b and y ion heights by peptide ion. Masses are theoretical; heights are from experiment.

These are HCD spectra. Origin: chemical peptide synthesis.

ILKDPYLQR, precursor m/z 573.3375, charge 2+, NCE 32
1032.584 | 35 [y(8)]; 919.500 | 237 [y(7)]; 791.405 | 328 [y(6)]; 730.413 | 3 [b(6)]; 676.378 | 999 [y(5)]; 579.325 | 21 [y(4)]; 516.795 | 110 [y(8)++]; 470.297 | 133 [b(4)]
460.253 | 277 [y(7)++]; 416.262 | 14 [y(3)]; 396.206 | 5 [y(6)++]; 355.270 | 19 [b(3)]; 338.692 | 48 [y(5)++]; 303.178 | 14 [y(2)]; 227.175 | 76 [b(2)]; 175.119 | 56 [y(1)]

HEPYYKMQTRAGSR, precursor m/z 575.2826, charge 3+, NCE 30
793.891 | 102 [y(13)++]; 729.370 | 999 [y(12)++]; 680.843 | 18 [y(11)++]; 599.311 | 18 [y(10)++]; 517.780 | 8 [y(9)++]; 267.109 | 295 [b(2)]; 175.119 | 32 [y(1)]

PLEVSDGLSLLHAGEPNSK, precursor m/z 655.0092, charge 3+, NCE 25
1152.601 | 37 [y(11)]; 1124.620 | 26 [b(11)]; 1065.569 | 22 [y(10)]; 1011.536 | 61 [b(10)]; 952.485 | 41 [y(9)]; 933.484 | 283 [y(18)++]; 898.452 | 25 [b(9)]; 876.942 | 999 [y(17)++]
839.401 | 158 [y(8)]; 812.420 | 475 [y(16)++]; 811.420 | 34 [b(8)]; 762.886 | 603 [y(15)++]; 759.894 | 94 [b(15)++]; 719.370 | 140 [y(14)++]; 702.342 | 177 [y(7)]; 695.372 | 14 [b(14)++]
666.862 | 93 [b(13)++]; 661.857 | 145 [y(13)++]; 641.314 | 42 [b(6)]; 633.346 | 19 [y(12)++]; 631.305 | 191 [y(6)]; 576.804 | 60 [y(11)++]; 533.288 | 33 [y(10)++]; 526.287 | 51 [b(5)]
476.746 | 51 [y(9)++]; 445.241 | 174 [y(4)]; 439.255 | 161 [b(4)]; 420.204 | 142 [y(8)++]; 340.187 | 409 [b(3)]; 316.156 | 10 [y(6)++]; 234.145 | 33 [y(2)]; 211.144 | 450 [b(2)]
147.113 | 32 [y(1)]

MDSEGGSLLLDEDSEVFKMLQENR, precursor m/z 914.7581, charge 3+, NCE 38
1852.875 | 105 [y(15)]; 1739.791 | 268 [y(14)]; 1624.764 | 154 [y(13)]; 1495.721 | 169 [y(12)]; 1380.694 | 440 [y(11)]; 1293.662 | 189 [y(10)]; 1164.619 | 549 [y(9)]; 1065.551 | 999 [y(8)]
926.941 | 106 [y(15)++]; 918.483 | 791 [y(7)]; 812.885 | 73 [y(13)++]; 790.388 | 900 [y(6)]; 748.364 | 74 [y(12)++]; 690.851 | 100 [y(11)++]; 659.347 | 635 [y(5)]; 546.263 | 391 [y(4)]
418.204 | 228 [y(3)]; 334.107 | 316 [b(3)]; 289.162 | 520 [y(2)]; 247.075 | 877 [b(2)]; 175.119 | 487 [y(1)]

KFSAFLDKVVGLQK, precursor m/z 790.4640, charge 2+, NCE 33
1451.826 | 102 [y(13)]; 1433.815 | 33 [b(13)]; 1305.757 | 396 [b(12)]; 1304.757 | 498 [y(12)]; 1217.725 | 193 [y(11)]; 1192.672 | 77 [b(11)]; 1146.688 | 433 [y(10)]; 1135.651 | 187 [b(10)]
1036.583 | 213 [b(9)]; 999.620 | 427 [y(9)]; 937.514 | 209 [b(8)]; 886.536 | 497 [y(8)]; 809.419 | 412 [b(7)]; 771.509 | 464 [y(7)]; 726.417 | 429 [y(13)++]; 717.411 | 190 [b(13)++]
694.392 | 308 [b(6)]; 653.382 | 301 [b(12)++]; 652.882 | 500 [y(12)++]; 643.414 | 348 [y(6)]; 609.366 | 87 [y(11)++]; 581.308 | 242 [b(5)]; 573.848 | 125 [y(10)++]; 568.329 | 71 [b(10)++]
544.345 | 791 [y(5)]; 518.795 | 33 [b(9)++]; 500.314 | 33 [y(9)++]; 445.277 | 999 [y(4)]; 434.240 | 245 [b(4)]; 388.255 | 219 [y(3)]; 363.203 | 194 [b(3)]; 276.171 | 490 [b(2)]
275.171 | 554 [y(2)]; 147.113 | 309 [y(1)]